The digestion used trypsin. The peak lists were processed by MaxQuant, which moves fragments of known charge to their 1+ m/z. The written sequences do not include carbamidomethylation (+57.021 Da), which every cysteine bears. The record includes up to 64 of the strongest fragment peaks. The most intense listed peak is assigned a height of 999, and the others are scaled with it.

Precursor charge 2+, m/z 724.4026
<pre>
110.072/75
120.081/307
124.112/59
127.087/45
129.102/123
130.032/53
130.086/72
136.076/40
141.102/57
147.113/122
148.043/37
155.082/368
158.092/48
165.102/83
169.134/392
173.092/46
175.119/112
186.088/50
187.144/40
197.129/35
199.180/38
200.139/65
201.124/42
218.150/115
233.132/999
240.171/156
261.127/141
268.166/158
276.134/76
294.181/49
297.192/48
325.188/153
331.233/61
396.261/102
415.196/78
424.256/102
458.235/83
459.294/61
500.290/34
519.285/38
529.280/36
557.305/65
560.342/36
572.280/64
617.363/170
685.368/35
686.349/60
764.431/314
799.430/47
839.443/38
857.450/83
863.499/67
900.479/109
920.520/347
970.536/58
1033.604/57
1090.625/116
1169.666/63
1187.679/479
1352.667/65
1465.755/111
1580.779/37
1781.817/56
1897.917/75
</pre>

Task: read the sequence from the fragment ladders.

For precursor m/z 724.4026 and charge 2+: neutral mass 1446.791 Da.

y-ion ladder, read starting at the C-terminus, from H2O plus a proton (19.018):
y1 147.113: +128.095 = K
y2 218.150: +71.037 = A
y3 331.233: +113.083 = L/I
y(n) 459.294: +128.061 = a gap, perhaps Q, or A + G
y(n) 560.342: +101.048 = T
y(n) 617.363: +57.021 = G
y(n) 764.431: +147.068 = F
y(n) 863.499: +99.068 = V
y(n) 920.520: +57.021 = G
y(n) 1033.604: +113.084 = L/I
y(n) 1090.625: +57.021 = G
y(n) 1187.679: +97.054 = P
Difference between MH+ and the last y ion: 260.12 = a gap, perhaps L/I + M(+15.99), or P + Y

These steps get as far as [260.12 Da]PGLGVFGT[128.061 Da]LAK, leaving the gaps open. L = Leu or Ile.

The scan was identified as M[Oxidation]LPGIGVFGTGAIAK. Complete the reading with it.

260.12 = M[Oxidation]L (calculated 260.119)
128.061 = GA (calculated 128.059)
Whole peptide: calculated 1446.790 Da, measured 1446.791.

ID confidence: confident, 99%
Assigned peaks: 120.081 = imm(F), 127.087 = int PG-CO, 129.102 = y1-H2O+, 130.086 = y1-NH3+, 147.113 = y1+, 155.082 = int PG, 197.129 = b2-CH4SO+, 200.139 = y2-H2O+, 201.124 = y2-NH3+, 218.150 = y2+, 233.132 = a2+, 261.127 = b2+, 268.166 = int LPG, 294.181 = b3-CH4SO+, 325.188 = int PGIG, 331.233 = y3+, 424.256 = int PGIGV, 459.294 = y5+, 560.342 = y6+, 617.363 = y7+, 764.431 = y8+, 863.499 = y9+, 920.520 = y10+, 1033.604 = y11+, 1090.625 = y12+, 1169.666 = y13-H2O+, 1187.679 = y13+